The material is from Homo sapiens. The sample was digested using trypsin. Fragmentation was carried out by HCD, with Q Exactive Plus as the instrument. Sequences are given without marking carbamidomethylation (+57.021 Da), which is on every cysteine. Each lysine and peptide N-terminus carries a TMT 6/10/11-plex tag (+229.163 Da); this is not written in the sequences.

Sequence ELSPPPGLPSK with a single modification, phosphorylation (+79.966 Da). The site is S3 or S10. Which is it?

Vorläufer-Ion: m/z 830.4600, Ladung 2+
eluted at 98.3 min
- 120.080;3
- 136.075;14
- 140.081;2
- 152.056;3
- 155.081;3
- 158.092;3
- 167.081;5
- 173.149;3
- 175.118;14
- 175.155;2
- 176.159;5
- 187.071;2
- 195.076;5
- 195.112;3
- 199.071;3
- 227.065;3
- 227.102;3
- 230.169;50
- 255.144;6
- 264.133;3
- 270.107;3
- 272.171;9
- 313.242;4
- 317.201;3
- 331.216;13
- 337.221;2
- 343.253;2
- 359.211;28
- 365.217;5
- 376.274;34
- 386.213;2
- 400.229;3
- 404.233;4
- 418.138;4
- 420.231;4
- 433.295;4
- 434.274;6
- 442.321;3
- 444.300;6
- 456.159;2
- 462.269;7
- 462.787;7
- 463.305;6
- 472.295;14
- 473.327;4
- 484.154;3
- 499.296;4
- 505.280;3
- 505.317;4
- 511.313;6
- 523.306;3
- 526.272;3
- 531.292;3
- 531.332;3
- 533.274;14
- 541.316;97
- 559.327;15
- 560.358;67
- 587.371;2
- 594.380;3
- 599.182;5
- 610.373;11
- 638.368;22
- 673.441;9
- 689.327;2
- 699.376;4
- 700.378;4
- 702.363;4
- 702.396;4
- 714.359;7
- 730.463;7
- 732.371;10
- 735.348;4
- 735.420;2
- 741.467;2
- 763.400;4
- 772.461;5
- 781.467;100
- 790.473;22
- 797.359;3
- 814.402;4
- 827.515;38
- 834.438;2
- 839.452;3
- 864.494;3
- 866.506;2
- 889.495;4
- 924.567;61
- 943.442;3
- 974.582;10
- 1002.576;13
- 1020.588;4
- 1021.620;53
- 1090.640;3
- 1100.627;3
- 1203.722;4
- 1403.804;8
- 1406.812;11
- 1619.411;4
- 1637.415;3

The site of modification is S3; the peptide is ELS[Phospho]PPPGLPSK. It is S3, and not S10, that fits y3+ at 560.358, y7+ at 924.567 and y8+ at 1021.620.

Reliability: 99%
Peak assignments: internal-PG 155.08, internal-PP 195.11, tag ion 230.17, a1+ 331.22, b1+ 359.21, internal-PPGL 365.22, y1+ 376.27, a2+ 444.30, internal-PPPGL 462.27, y7++ 462.79, y2+ 463.31, b2+ 472.30, y8++ 511.31, b3-H3PO4+ 541.32, y3+ 560.36, b4-H3PO4+ 638.37, y4+ 673.44, y5+ 730.46, b5-H3PO4+ 735.42, parent-H3PO4++ 781.47, y6+ 827.52, b7-H3PO4+ 889.50, y7+ 924.57, b8-H3PO4+ 1002.58, y8+ 1021.62, y9-H3PO4+ 1090.64, y10-H3PO4+ 1203.72